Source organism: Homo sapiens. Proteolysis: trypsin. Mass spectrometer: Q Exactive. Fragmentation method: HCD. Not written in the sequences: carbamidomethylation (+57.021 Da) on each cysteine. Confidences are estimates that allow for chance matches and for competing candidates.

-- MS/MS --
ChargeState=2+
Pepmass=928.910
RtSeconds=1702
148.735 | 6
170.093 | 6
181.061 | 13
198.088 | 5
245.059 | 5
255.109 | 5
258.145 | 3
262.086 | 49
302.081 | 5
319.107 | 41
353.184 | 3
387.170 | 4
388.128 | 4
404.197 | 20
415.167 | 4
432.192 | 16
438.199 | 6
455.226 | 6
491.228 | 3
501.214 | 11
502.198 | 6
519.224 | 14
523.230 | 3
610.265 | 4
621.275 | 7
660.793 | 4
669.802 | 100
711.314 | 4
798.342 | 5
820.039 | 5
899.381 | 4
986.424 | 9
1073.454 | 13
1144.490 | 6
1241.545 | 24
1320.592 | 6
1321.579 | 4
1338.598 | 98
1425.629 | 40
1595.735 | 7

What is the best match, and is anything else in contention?
NM(ox)GLSPPASSTSTSSTCR 0.99

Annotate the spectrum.
y4	523.230
y5 +S	610.265
y6 +T	711.314
y7 +S	798.342
y9 +ST	986.424
y10 +S	1073.454
y11 +A	1144.490
y12 +P	1241.545
y12^2	621.275
y13 +P	1338.598
y13^2	669.802
y14 +S	1425.629
y16 +GL	1595.735
b2 +NM(ox)	262.086
b3 +G	319.107
b4 +L	432.192
b5 +S	519.224
y13-H2O	1320.592
y13-NH3	1321.579
y13-H2O^2	660.793
b2-CH4SO	198.088
b2-NH3	245.059
b3-CH4SO	255.109
b3-NH3	302.081
b4-NH3	415.167
b5-CH4SO	455.226
b5-H2O	501.214
b5-NH3	502.198
a4	404.197
a5	491.228
int. GLS	258.145
int. SPPA	353.184

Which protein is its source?
Chromobox protein homolog 8 (CBX8, Q9HC52), residues 126 to 143.

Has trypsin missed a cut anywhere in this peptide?
No missed cleavages.

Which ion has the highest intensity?
That peak, m/z 669.802, is y13^2: the last 13 residues (PPASSTSTSSTCR), charge 2+.

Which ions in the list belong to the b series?
b2, b3, b4 and b5.